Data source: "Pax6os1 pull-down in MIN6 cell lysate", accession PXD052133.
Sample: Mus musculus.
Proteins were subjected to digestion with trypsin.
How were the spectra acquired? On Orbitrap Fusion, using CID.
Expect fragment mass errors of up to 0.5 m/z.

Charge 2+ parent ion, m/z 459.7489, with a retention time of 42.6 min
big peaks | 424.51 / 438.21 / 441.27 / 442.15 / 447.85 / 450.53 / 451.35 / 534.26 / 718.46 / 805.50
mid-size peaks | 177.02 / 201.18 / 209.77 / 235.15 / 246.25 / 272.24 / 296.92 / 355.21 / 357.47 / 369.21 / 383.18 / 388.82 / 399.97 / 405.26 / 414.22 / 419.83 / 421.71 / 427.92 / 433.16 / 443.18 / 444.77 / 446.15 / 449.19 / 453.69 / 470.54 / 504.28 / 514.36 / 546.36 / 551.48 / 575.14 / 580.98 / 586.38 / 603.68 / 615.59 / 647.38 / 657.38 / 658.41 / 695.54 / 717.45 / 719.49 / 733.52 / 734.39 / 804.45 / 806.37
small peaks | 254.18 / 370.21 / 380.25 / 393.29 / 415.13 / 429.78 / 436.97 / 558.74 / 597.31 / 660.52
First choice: ISALEGYR[Label:13C(6)15N(4)]
Confidence in the match: confident, 99%
Mods: a heavy SILAC label on R8
Calculated mass: 917.4846 Da
Explained intensity: 34%
Bond coverage: 5 of 7
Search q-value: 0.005
Protein match: Asparagine--tRNA ligase, cytoplasmic (Nars1, Q8BP47)
Assigned peaks: 405.26 y3 | 534.26 y4 | 647.38 y5 | 718.46 y6 | 805.50 y7 | 201.18 b2 | 272.24 b3 | 514.36 b5 | 254.18 b3-H2O | 450.53 prec-H2O 2+ | 719.49 y6 M+1 | 806.37 y7 M+1